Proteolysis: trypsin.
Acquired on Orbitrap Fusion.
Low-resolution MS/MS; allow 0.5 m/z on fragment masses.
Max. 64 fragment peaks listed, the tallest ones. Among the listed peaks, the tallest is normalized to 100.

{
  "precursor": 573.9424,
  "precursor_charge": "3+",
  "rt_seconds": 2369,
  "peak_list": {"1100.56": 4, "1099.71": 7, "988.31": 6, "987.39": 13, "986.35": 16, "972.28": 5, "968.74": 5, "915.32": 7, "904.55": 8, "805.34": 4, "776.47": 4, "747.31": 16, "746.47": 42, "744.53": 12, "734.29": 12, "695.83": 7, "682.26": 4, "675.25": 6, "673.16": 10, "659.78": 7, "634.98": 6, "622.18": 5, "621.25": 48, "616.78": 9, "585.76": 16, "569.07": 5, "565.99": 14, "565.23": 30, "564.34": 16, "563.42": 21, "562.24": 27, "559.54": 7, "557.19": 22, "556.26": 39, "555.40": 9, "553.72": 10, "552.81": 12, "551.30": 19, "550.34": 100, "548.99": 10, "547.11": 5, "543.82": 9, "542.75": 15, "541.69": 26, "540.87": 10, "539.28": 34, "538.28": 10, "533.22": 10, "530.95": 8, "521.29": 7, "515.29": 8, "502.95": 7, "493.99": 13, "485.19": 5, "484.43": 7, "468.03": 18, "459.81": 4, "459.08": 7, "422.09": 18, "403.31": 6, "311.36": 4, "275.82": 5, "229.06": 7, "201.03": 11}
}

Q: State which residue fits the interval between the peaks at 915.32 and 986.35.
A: A residue mass of 71.04, that of alanine (A), matches the observed gap of 71.03.

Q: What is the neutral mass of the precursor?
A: The expression (m/z − 1.00728) × 3 evaluates to 1718.805 Da.

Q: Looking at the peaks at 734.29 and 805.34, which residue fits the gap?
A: gap=71.05; residue=alanine (A); residue mass=71.04

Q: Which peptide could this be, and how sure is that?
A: DLTDEVIEAIAQC(cam)DK (prob. 99%)

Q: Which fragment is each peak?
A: a2+ at 201.03, b2+ at 229.06, y7++ at 403.31, y3+ at 422.09, y8++ at 468.03, b9++ at 493.99, y9-H2O++ at 515.29, y4-NH3+ at 533.22, b10++ at 550.34, b5-H2O+ at 556.26, y10-H2O++ or y10-NH3++ at 565.23, b11++ at 585.76, y5+ at 621.25, y5+ M+1 at 622.18, b6+ at 673.16, y12++ at 695.83, y6+ at 734.29, y13++ at 746.47, y7+ at 805.34, b8+ at 915.32, b9+ at 986.35

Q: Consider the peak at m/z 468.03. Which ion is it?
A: The identity of the m/z 468.03 peak is y8++: the last 8 residues (EAIAQCDK), charge 2+.

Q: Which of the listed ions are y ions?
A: y3, y5, y6, y7, y8, y12 and y13.

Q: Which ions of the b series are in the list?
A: b2, b6, b8, b9, b10 and b11.

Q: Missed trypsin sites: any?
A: None.